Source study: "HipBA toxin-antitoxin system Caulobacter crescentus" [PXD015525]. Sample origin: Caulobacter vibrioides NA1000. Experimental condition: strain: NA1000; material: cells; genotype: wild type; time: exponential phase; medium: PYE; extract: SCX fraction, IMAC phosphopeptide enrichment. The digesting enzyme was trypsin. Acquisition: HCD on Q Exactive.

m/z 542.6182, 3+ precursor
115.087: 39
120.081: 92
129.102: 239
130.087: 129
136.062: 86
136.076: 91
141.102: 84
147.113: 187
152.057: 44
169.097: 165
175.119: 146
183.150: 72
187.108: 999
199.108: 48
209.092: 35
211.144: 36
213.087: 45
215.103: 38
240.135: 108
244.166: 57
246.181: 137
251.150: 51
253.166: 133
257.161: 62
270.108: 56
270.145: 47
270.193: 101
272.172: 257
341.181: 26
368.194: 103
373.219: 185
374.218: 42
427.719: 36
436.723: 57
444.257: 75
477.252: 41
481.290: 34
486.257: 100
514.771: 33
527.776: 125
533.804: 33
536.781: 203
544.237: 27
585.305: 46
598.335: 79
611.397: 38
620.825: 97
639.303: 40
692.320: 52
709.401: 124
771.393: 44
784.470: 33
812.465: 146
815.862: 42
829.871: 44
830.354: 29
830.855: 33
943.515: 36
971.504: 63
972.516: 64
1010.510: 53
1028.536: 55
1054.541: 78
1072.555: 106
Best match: HNRTYVTVTPAAQPA
Est. probability: 99%
Mods: none; Calculated mass: 1624.8322 Da; Error: +0.4 ppm; Bond coverage: 7 of 14; Source protein: Large ribosomal subunit protein bL27 (rpmA, B8GYX1); Protein's organism: Caulobacter vibrioides; Measured neutral mass: 1624.833 Da; Order not fixed by the main ion series: H1-V6, A12-Q13, P14-A15
Peak assignments:
115.087: 39 = ?
120.081: 92 = ?
129.102: 239 = ?
130.087: 129 = ?
136.062: 86 = ?
136.076: 91 = imm(Y)
141.102: 84 = ?
147.113: 187 = ?
152.057: 44 = ?
169.097: 165 = y2-H2O
175.119: 146 = ?
183.150: 72 = ?
187.108: 999 = y2
199.108: 48 = ?
209.092: 35 = ?
211.144: 36 = ?
213.087: 45 = ?
215.103: 38 = ?
240.135: 108 = internal PAA
244.166: 57 = ?
246.181: 137 = ?
251.150: 51 = ?
253.166: 133 = ?
257.161: 62 = ?
270.108: 56 = ?
270.145: 47 = internal TPA
270.193: 101 = ?
272.172: 257 = ?
341.181: 26 = internal TPAA
368.194: 103 = y4-H2O
373.219: 185 = ?
374.218: 42 = ?
427.719: 36 = b7-H2O^2+
436.723: 57 = b7^2+
444.257: 75 = ?
477.252: 41 = b8-H2O^2+
481.290: 34 = ?
486.257: 100 = b8^2+
514.771: 33 = ?
527.776: 125 = b9-H2O^2+
533.804: 33 = ?
536.781: 203 = b9^2+
544.237: 27 = ?
585.305: 46 = b10^2+
598.335: 79 = ?
611.397: 38 = ?
620.825: 97 = b11^2+
639.303: 40 = ?
692.320: 52 = ?
709.401: 124 = ?
771.393: 44 = b6
784.470: 33 = ?
812.465: 146 = ?
815.862: 42 = ?
829.871: 44 = ?
830.354: 29 = ?
830.855: 33 = ?
943.515: 36 = a8
971.504: 63 = b8
972.516: 64 = b8 isotope
1010.510: 53 = ?
1028.536: 55 = ?
1054.541: 78 = b9-H2O
1072.555: 106 = b9